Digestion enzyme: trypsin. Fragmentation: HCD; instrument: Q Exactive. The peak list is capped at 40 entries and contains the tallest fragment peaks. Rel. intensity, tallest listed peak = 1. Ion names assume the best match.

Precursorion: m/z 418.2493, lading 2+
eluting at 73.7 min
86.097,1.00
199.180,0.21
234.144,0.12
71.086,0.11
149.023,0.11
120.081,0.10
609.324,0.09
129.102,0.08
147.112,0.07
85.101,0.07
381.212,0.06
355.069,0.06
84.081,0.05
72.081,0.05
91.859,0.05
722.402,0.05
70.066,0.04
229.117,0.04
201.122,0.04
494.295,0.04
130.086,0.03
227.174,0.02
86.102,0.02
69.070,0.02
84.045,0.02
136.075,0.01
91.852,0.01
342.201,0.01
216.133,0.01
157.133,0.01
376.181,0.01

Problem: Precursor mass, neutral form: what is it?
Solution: M = (m/z − 1.00728) × 2 = 834.484 Da.

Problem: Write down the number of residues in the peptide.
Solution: Peptide length = 7 residues.

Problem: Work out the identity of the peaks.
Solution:
y1: 147.112
y2: 234.144
y3: 381.212
y4: 494.295
y5: 609.324
y6: 722.402
b2: 227.174
b3: 342.201
y1-H2O: 129.102
y1-NH3: 130.086
y2-H2O: 216.133
a2: 199.180
internal-LD-CO: 201.122
internal-LD: 229.117
Imm-K-NH3: 84.081
Imm-L/I: 86.097
Imm-F: 120.081

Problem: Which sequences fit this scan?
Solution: ILDIFSK (almost certain, 99%)

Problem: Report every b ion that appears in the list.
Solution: b2 and b3.

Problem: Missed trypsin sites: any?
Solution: No.

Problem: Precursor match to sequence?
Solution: Calculated m/z: 418.2498; error: -1.3 ppm.

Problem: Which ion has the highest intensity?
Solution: The annotation at m/z 86.097 is Imm-L/I, which stands for the immonium ion of leucine or isoleucine.